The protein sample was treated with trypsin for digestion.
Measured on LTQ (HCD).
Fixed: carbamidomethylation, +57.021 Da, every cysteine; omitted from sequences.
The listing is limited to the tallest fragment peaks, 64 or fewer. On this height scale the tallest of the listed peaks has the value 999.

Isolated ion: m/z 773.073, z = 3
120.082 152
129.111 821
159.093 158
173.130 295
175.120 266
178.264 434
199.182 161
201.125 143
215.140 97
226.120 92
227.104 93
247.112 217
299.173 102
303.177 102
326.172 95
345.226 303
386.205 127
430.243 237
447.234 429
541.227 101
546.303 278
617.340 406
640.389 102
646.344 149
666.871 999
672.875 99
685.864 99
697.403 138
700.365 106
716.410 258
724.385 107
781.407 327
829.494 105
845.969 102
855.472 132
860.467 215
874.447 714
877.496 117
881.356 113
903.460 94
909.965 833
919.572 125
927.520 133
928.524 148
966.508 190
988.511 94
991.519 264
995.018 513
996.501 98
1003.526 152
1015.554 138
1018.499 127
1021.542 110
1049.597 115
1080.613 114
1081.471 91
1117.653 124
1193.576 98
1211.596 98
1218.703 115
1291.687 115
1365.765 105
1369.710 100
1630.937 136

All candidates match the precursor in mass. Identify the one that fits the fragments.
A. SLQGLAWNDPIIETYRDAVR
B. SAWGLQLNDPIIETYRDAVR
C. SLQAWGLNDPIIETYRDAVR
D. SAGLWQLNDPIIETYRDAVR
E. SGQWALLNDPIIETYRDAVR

A fits best. Compare the matched b and y ions: 11 for A, 5 for B, 7 for C, 6 for D and 5 for E.

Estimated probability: 0.99
Labelled peaks: 666.871 -> y11^2, 909.965 -> y15^2, 874.447 -> y14^2, 995.018 -> y17^2, 781.407 -> y13^2, 345.226 -> y3, 173.130 -> a2, 175.120 -> y1, 966.508 -> y16^2, 159.093 -> immonium W, 201.125 -> b2, 386.205 -> b4, 1291.687 -> b12-NH3, 724.385 -> y12^2, 299.173 -> internal LQG, 326.172 -> internal DPI